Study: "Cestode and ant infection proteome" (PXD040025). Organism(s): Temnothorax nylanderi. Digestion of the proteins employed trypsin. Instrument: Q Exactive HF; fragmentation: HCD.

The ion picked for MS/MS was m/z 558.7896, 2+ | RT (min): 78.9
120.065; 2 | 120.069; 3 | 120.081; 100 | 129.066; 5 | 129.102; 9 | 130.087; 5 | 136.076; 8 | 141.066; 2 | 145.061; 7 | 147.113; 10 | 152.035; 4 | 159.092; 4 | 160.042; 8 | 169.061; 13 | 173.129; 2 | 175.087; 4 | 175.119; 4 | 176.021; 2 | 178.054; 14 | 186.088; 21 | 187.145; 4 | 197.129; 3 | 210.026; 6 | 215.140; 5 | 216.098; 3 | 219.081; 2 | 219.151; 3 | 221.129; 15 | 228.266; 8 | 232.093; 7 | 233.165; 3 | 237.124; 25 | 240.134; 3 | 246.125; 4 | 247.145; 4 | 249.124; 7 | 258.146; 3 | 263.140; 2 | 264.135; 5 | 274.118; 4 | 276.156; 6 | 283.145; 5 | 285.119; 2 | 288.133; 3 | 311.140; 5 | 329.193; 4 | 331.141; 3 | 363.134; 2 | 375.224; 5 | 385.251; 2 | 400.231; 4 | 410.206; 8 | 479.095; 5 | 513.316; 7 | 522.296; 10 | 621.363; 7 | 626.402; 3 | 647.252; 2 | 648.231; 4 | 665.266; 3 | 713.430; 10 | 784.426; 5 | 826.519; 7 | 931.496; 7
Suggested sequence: GQFYVFVEK
Confidence: near certain, 99%
Competing matches: none in contention
Calculated monoisotopic mass: 1115.5651 Da
Intensity explained: 51%
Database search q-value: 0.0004
From protein: phospholipase A1 (LOC112458038, A0A6J1Q715)
Position in protein: 315-323
Peaks accounted for: imm F 120.081 | y1-H2O 129.102 | y1-NH3 130.087 | imm Y 136.076 | y1 147.113 | b2-NH3 169.061 | b2 186.088 | int VF-CO 219.151 | int VF 247.145 | y2-H2O 258.146 | int YV 263.140 | y2 276.156 | int FY-CO 283.145 | int FY 311.140 | y3 375.224 | int FYV 410.206 | y4 522.296 | y5 621.363 | y6 784.426 | y7 931.496
Probable second peptide in the scan: QYISLLAPGR (2+), giving y1 175.119 | y3 329.193 | y4 400.231 | y5 513.316 | y6 626.402 | y7 713.430 | y8 826.519